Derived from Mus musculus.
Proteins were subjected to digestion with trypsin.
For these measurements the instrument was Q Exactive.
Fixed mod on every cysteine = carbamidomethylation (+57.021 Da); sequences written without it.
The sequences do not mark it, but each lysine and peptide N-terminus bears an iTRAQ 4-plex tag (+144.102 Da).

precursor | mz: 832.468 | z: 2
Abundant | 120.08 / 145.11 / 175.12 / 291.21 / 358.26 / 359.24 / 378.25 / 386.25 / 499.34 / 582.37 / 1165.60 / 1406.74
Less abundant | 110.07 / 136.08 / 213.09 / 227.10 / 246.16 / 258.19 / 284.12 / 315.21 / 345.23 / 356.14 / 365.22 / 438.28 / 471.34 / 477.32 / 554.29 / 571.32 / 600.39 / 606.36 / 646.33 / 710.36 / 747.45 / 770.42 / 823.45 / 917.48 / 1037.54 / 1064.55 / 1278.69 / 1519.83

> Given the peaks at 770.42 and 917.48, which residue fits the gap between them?
gap=147.06; residue=phenylalanine (F); residue mass=147.07

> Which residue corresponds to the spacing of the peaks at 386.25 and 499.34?
That is a gap of 113.09, so it matches leucine or isoleucine (L/I) (residue mass 113.08).

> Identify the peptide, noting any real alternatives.
IGALTFFAQPDALR
Reliability: 0.99

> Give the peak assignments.
120.08 Imm-F, 145.11 whole tag, 175.12 y1, 213.09 int PD, 258.19 b1, 284.12 int PDA, 315.21 b2, 358.26 a3, 359.24 y3, 386.25 b3, 471.34 a4, 499.34 b4, 554.29 y5-NH3, 571.32 y5, 582.37 b5-H2O, 600.39 b5, 747.45 b6, 770.42 y7, 917.48 y8, 1064.55 y9, 1165.60 y10, 1278.69 y11, 1406.74 y13